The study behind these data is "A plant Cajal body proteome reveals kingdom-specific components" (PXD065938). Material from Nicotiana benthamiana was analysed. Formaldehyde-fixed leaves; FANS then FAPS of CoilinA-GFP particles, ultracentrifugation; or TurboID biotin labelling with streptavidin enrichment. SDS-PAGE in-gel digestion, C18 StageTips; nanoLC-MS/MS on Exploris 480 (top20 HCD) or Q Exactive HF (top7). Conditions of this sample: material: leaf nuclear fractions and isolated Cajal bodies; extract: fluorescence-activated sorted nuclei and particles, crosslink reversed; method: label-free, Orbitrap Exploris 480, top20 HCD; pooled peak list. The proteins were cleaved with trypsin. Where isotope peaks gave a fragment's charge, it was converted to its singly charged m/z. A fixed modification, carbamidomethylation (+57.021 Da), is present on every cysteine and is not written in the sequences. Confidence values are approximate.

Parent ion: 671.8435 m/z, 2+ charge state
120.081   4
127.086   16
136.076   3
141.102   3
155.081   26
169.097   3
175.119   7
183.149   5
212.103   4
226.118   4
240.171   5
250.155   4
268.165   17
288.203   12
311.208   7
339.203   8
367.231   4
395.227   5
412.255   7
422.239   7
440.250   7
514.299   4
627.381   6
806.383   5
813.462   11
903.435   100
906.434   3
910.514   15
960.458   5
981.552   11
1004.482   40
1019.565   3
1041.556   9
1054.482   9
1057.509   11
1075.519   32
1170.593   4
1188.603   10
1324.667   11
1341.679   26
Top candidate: GPLATPSFAYYR [confident, 99%]
PTMs: none; Formula: C64H91N15O17; Monoisotopic mass: 1341.6717 Da; Error: +0.5 ppm; Backbone bonds with an ion: 6 of 11; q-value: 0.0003; Neutral mass: 1341.672 Da; Stretches of unproven order: G1-P2, S7-Y11
Interpreted peaks:
m/z 120.08: immonium F
m/z 127.09: a2
m/z 136.08: immonium Y
m/z 155.08: b2
m/z 175.12: y1
m/z 240.17: a3
m/z 250.16: b3-H2O
m/z 268.17: b3
m/z 311.21: a4
m/z 339.20: b4
m/z 412.26: a5
m/z 422.24: b5-H2O
m/z 440.25: b5
m/z 806.38: y6
m/z 903.44: y7
m/z 1004.48: y8
m/z 1057.51: y9-H2O
m/z 1075.52: y9
m/z 1170.59: y10-H2O
m/z 1188.60: y10